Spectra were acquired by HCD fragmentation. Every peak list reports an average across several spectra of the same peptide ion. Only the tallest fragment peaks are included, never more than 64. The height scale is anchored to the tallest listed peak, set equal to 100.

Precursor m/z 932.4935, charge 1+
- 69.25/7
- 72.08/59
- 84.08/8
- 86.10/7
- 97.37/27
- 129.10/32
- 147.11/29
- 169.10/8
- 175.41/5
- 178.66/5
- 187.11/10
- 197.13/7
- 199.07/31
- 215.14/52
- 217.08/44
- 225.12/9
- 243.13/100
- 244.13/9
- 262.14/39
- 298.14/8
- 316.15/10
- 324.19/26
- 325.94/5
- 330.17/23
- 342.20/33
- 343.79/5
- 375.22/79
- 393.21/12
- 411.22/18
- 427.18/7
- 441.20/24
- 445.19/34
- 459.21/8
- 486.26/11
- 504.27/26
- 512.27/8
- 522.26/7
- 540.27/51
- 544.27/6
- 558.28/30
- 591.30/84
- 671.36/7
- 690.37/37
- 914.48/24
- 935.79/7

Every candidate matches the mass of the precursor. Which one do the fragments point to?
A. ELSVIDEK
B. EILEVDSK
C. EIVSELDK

EIVSELDK, listed as C. Counting the matched b and y ions gives 5 for A, 3 for B and 10 for C.

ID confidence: high
Interpreted peaks: {"72.08": "imm(V)", "84.08": "imm(K-NH3)", "86.10": "imm(L/I)", "129.10": "y1-H2O", "147.11": "y1", "169.10": "internal-VS-H2O", "187.11": "internal-VS", "199.07": "internal-SE-H2O", "215.14": "a2", "217.08": "internal-SE", "243.13": "b2", "244.13": "y2-H2O", "262.14": "y2", "298.14": "internal-VSE-H2O", "316.15": "internal-VSE", "330.17": "internal-SEL", "342.20": "b3", "375.22": "y3", "411.22": "b4-H2O", "445.19": "internal-SELD", "486.26": "y4-H2O", "504.27": "y4", "540.27": "b5-H2O", "558.28": "b5", "591.30": "y5", "671.36": "b6", "690.37": "y6", "914.48": "precursor-H2O"}